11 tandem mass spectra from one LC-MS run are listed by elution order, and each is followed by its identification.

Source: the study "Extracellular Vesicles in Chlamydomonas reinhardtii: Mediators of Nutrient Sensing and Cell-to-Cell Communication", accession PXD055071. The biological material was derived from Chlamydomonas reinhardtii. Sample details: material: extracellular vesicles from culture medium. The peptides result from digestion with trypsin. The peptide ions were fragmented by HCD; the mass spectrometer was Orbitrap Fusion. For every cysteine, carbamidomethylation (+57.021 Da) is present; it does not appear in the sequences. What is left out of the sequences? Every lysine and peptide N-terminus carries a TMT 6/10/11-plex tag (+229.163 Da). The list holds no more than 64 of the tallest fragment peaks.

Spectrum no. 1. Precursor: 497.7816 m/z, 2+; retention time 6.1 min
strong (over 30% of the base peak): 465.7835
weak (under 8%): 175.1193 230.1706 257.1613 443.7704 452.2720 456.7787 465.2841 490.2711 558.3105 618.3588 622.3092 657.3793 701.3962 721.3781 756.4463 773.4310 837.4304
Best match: M(+15.99)GSTVVR (0.90)
PTMs: oxidation on M1
Assigned peaks: y1 at 175.12, y6 at 618.36, b4 at 622.31, b5 at 721.38, y2-17 at 257.16, b4-64 at 558.31, b5-64 at 657.38, b6-64 at 756.45, prec-64^2 at 465.78, cleaved tag at 230.17

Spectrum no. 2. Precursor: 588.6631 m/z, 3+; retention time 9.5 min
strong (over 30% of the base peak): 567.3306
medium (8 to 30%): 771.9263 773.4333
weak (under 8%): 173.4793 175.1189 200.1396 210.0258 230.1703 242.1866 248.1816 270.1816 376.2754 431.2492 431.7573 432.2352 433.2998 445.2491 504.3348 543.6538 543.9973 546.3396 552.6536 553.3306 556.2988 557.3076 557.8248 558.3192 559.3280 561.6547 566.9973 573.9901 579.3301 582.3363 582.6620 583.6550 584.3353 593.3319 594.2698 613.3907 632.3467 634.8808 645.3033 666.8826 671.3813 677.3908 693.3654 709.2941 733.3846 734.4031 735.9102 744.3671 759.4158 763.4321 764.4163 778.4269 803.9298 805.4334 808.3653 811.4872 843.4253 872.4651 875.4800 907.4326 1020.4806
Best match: SDTVTRPTPGM(+15.99)K (0.90)
PTMs: oxidation on M11
Assigned peaks: y1 at 376.28, y4 at 677.39, y5 at 778.43, y6 at 875.48, y10^2 at 666.88, b2 at 432.24, b4 at 632.35, b5 at 733.38, b6^2 at 445.25, y4-64 at 613.39, y6-64 at 811.49, y8-18^2 at 557.82, y10-64^2 at 634.88, b6-17 at 872.47, prec-64^3 at 567.33, prec-18^3 at 582.66, cleaved tag at 230.17

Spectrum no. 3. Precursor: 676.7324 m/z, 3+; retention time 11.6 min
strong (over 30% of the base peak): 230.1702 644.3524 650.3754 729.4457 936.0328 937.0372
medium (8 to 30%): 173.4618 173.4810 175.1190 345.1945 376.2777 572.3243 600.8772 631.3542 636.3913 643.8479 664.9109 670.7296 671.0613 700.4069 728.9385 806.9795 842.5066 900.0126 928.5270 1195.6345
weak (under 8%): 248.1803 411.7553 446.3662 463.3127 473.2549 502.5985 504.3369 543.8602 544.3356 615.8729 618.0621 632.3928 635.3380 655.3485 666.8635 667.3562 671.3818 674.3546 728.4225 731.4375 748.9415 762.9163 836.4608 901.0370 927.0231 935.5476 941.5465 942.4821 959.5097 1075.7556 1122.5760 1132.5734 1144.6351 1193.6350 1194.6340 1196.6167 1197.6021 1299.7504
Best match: DAGVGAGAGGKPGAGAK (0.99)
PTMs: only the fixed ones
Assigned peaks: y1 at 376.28, y3 at 504.34, y5 at 632.39, y6 at 729.45, y7^2 at 543.86, y9^2 at 600.88, y10^2 at 636.39, y11^2 at 664.91, y13^2 at 728.94, y15^2 at 806.98, y16^2 at 842.51, b1 at 345.19, b3 at 473.25, b4 at 572.32, b10 at 942.48, b11 at 1299.75, b11^2 at 650.38, b14^2 at 762.92, prec-18^3 at 670.73, prec-17^3 at 671.06, cleaved tag at 230.17

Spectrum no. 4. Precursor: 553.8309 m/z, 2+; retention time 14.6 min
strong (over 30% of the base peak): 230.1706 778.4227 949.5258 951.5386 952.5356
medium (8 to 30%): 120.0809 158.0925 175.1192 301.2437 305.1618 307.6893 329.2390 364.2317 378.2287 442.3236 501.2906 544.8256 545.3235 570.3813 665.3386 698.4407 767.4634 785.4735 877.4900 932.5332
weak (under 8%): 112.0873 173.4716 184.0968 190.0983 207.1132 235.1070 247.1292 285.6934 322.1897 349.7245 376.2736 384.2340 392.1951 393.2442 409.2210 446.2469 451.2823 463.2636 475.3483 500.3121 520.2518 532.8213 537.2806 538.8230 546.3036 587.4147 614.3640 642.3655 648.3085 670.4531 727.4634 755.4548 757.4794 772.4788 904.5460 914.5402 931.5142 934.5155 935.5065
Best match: VIQQSFR (0.99)
PTMs: only the fixed ones
Assigned peaks: y1 at 175.12, y2 at 322.19, y3 at 409.22, y4 at 537.28, y5 at 665.34, y6 at 778.42, b1 at 329.24, b2 at 442.32, b3 at 570.38, b4 at 698.44, b5 at 785.47, y1-17 at 158.09, y2-17 at 305.16, y3-17 at 392.20, y4-17 at 520.25, y5-17 at 648.31, b5-18 at 767.46, b6-18 at 914.54, a1 at 301.24, a5 at 757.48, prec-18^2 at 544.83, int(SF-28) at 207.11, int(SF) at 235.11, imm. R-17 at 112.09, imm. F at 120.08, cleaved tag at 230.17, prec-18^2 M+1 at 545.32

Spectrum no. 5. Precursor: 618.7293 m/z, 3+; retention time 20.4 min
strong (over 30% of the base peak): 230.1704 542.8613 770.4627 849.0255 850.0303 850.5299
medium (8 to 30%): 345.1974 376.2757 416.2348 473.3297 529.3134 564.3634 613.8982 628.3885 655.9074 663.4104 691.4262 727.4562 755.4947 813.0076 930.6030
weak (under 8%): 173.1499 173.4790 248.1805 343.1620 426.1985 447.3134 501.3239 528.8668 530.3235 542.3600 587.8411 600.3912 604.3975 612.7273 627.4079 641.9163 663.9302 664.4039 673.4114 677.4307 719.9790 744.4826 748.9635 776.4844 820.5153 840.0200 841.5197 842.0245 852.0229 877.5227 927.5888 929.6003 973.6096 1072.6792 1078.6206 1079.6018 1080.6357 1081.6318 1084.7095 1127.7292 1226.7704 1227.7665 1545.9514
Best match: DALVVKPEAPK (0.99)
PTMs: only the fixed ones
Assigned peaks: y1 at 376.28, y2 at 473.33, y4 at 673.41, y5 at 770.46, y6 at 1127.73, y6^2 at 564.36, y7^2 at 613.90, y9^2 at 719.98, y10^2 at 755.49, b1 at 345.20, b2 at 416.23, b3 at 529.31, b4 at 628.39, b5 at 727.46, b6 at 1084.71, b6^2 at 542.86, b8^2 at 655.91, b9^2 at 691.43, a3 at 501.32, a4 at 600.39, prec-18^3 at 612.73, prec^2 at 927.59, cleaved tag at 230.17

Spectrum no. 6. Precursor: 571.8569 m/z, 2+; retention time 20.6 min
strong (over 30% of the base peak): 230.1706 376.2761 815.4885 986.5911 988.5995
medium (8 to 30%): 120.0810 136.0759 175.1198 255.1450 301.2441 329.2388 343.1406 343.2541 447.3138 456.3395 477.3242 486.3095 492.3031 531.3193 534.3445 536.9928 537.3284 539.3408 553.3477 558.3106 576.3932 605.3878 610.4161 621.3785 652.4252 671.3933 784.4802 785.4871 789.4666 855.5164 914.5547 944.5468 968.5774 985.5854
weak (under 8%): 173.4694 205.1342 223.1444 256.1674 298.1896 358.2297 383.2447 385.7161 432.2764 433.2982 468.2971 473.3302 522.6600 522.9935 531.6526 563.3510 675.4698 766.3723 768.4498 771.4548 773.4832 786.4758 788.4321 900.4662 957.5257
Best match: QAELLAIR (0.90)
PTMs: only the fixed ones
Assigned peaks: y1 at 175.12, y7 at 785.49, b1 at 358.23, b3 at 558.31, b4 at 671.39, b5 at 784.48, b6 at 855.52, prec-17^2 at 563.35, cleaved tag at 230.17

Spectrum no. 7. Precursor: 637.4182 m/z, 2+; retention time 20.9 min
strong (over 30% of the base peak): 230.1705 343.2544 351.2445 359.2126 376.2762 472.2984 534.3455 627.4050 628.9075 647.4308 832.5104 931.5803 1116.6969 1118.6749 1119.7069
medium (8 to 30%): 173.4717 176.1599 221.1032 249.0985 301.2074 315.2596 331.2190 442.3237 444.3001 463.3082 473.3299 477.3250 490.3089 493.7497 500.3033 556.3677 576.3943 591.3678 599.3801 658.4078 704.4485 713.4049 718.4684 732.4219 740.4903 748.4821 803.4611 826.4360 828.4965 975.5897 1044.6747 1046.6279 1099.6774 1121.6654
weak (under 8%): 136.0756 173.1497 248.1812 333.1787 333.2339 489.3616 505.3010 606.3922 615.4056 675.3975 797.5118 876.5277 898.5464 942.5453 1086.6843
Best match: LVNAIGTK (0.99)
PTMs: only the fixed ones
Assigned peaks: y1 at 376.28, y2 at 477.33, y3 at 534.35, y4 at 647.43, y5 at 718.47, y6 at 832.51, y7 at 931.58, b1 at 343.25, b2 at 442.32, b3 at 556.37, b4 at 627.41, b5 at 740.49, b6 at 797.51, a1 at 315.26, prec-17^2 at 628.91, cleaved tag at 230.17

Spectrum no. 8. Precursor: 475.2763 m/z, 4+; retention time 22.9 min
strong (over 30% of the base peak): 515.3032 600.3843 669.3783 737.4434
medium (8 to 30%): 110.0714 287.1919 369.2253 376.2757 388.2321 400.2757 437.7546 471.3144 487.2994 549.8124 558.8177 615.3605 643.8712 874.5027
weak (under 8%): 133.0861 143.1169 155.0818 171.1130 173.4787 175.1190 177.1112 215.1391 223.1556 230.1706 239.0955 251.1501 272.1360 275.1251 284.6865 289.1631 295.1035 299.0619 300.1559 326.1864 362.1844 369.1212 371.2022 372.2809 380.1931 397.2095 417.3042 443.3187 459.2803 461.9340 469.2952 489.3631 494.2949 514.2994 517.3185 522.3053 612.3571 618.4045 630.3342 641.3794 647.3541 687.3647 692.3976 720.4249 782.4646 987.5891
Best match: GLDPGLELHHIVVNR (0.99)
PTMs: only the fixed ones
Assigned peaks: y1 at 175.12, y2 at 289.16, y3 at 388.23, y4 at 487.30, y5 at 600.38, y6 at 737.44, y6^2 at 369.23, y7 at 874.50, y7^2 at 437.75, y8 at 987.59, y8^2 at 494.29, y9^2 at 558.82, y10^2 at 615.36, y11^2 at 643.87, y12^2 at 692.40, y12^3 at 461.93, b1 at 287.19, b2 at 400.28, b3 at 515.30, b4 at 612.36, b5 at 669.38, b6 at 782.46, y2-17 at 272.14, y3-17 at 371.20, y9-18^2 at 549.81, a2 at 372.28, a5 at 641.38, int(GL-28) at 143.12, int(PG) at 155.08, int(GL) at 171.11, int(LH-28) at 223.16, int(LH) at 251.15, int(HH) at 275.13, int(GLE) at 300.16, int(ELH-18) at 362.18, int(ELH) at 380.19, int(PGLE) at 397.21, int(PGLELH) at 647.35, imm. H at 110.07, cleaved tag at 230.17

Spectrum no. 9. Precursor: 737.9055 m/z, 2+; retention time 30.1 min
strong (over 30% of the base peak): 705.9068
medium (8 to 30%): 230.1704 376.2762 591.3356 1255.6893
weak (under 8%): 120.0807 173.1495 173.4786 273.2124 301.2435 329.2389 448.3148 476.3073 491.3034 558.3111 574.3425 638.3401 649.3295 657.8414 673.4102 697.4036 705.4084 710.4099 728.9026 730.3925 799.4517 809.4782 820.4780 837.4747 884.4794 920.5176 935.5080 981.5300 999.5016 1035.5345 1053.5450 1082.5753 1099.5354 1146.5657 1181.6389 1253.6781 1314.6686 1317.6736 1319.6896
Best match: VFDFVM(+15.99)DK (0.99)
PTMs: oxidation on M6
Assigned peaks: y1 at 376.28, y2 at 491.30, y3 at 638.34, y5 at 884.48, y6 at 999.50, y7 at 1146.57, b1 at 329.24, b2 at 476.31, b3 at 591.34, b5 at 837.47, b7 at 1099.54, y3-64 at 574.34, y4-64 at 673.41, y5-64 at 820.48, y6-64 at 935.51, y7-64 at 1082.58, b7-64 at 1035.53, a1 at 301.24, a2 at 448.31, a5 at 809.48, prec-64^2 at 705.91, prec-18^2 at 728.90, imm. F at 120.08, cleaved tag at 230.17

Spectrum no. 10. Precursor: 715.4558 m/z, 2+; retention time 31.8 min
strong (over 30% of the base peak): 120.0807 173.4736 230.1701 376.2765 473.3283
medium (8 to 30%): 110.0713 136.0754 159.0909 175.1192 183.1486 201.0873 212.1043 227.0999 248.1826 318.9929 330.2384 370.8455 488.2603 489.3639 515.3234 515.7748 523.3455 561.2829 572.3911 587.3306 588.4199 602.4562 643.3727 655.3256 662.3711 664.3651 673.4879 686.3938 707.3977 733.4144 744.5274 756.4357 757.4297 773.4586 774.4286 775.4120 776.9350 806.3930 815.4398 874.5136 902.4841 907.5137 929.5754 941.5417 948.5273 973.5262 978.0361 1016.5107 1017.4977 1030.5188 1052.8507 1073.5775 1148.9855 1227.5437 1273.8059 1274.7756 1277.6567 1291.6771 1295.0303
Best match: EEVVAALLK (0.98)
PTMs: only the fixed ones
Assigned peaks: y1 at 376.28, y2 at 489.36, y3 at 602.46, y4 at 673.49, y5 at 744.53, b2 at 488.26, b3 at 587.33, b4 at 686.39, b5 at 757.43, b7 at 941.54, cleaved tag at 230.17

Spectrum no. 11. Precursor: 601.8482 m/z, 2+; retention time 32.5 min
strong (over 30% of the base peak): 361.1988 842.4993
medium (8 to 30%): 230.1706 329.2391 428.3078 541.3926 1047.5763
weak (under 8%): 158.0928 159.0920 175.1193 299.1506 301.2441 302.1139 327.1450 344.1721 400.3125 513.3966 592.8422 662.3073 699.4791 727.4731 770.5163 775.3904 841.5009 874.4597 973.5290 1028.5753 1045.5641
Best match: VVLWDWR (0.99)
PTMs: only the fixed ones
Assigned peaks: y1 at 175.12, y2 at 361.20, y4 at 662.31, y5 at 775.39, y6 at 874.46, b1 at 329.24, b2 at 428.31, b3 at 541.39, b4 at 727.47, b5 at 842.50, b6 at 1028.58, y1-17 at 158.09, y2-17 at 344.17, a1 at 301.24, a2 at 400.31, a3 at 513.40, a4 at 699.48, prec-18^2 at 592.84, int(WD) at 302.11, imm. W at 159.09, cleaved tag at 230.17